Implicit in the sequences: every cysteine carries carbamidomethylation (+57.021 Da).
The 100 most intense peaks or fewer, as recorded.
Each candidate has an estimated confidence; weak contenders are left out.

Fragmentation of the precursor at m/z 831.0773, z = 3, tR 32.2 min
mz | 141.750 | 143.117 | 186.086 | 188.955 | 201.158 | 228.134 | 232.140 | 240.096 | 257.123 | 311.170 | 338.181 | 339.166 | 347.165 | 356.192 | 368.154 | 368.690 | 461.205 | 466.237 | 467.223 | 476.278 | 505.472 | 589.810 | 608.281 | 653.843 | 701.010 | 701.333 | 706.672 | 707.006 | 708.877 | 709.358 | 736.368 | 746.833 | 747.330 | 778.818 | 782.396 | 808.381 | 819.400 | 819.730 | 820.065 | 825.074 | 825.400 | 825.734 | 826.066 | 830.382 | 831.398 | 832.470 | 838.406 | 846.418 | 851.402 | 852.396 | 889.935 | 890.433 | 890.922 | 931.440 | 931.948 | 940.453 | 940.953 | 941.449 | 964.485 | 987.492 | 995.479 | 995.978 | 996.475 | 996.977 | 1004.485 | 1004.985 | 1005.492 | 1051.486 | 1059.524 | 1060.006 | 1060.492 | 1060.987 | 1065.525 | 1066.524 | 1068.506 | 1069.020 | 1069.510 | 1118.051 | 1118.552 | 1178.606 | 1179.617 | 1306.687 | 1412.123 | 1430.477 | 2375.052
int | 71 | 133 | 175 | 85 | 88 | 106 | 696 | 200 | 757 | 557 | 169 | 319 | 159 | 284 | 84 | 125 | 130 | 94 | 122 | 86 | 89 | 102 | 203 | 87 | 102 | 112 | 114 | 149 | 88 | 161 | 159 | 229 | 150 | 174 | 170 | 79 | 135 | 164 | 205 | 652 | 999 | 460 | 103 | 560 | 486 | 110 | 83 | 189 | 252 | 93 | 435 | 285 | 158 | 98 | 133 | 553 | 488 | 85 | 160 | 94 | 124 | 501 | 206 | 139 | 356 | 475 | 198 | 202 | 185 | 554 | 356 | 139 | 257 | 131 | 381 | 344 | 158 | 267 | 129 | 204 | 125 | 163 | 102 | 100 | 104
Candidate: QGAVQQTSQEQQLTLDKFNN[Deamidated]GR - 99%
Modifications: deamidation on N20
Formula: C103H167N33O39
Precursor error: +0.1 ppm
Share of listed intensity explained: 62%
Bonds covered: 18 of 21
Protein match: Helicase ATP-binding domain-containing protein (drh-3, Q93413)
Position in protein: 806-827
Taxon: Caenorhabditis elegans
Observed mass: 2490.210 Da
Peak assignments: 186.086 (b2+), 228.134 (int. VQ), 232.140 (y2+), 240.096 (b3-NH3+), 257.123 (b3+), 338.181 (b4-H2O+), 339.166 (b4-NH3+), 347.165 (y3+), 356.192 (b4+), 368.690 (y6++), 461.205 (y4+), 466.237 (b5-H2O+), 467.223 (b5-NH3+), 589.810 (y10++), 608.281 (y5+), 653.843 (y11++), 708.877 (y12-H2O++), 709.358 (y12-NH3++), 736.368 (y6+), 782.396 (y13++), 825.074 (parent-H2O+++), 846.418 (y14++), 851.402 (y7+), 889.935 (y15++), 890.433 (y15++ isotope), 931.440 (y16-H2O++), 931.948 (y16-NH3++), 940.453 (y16++), 940.953 (y16++ isotope), 941.449 (y16++ 2nd isotope), 964.485 (y8+), 995.479 (y17-H2O++), 995.978 (y17-NH3++), 996.475 (y17-NH3++ isotope), 996.977 (y17-NH3++ 2nd isotope), 1004.485 (y17++), 1004.985 (y17++ isotope), 1005.492 (y17++ 2nd isotope), 1059.524 (y18-H2O++), 1060.006 (y18-NH3++), 1065.525 (y9+), 1066.524 (y9+ isotope), 1068.506 (y18++), 1118.051 (y19++), 1118.552 (y19++ isotope), 1178.606 (y10+), 1179.617 (y10+ isotope), 1306.687 (y11+)

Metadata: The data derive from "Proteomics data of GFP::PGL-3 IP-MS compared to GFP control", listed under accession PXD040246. The sample is from Caenorhabditis elegans. Sample conditions: material: embryos; treatment: heat stress (26 °C); extract: GFP-Trap immunoprecipitation. Proteolysis: trypsin. Instrument = Orbitrap Exploris 480; fragmentation = HCD.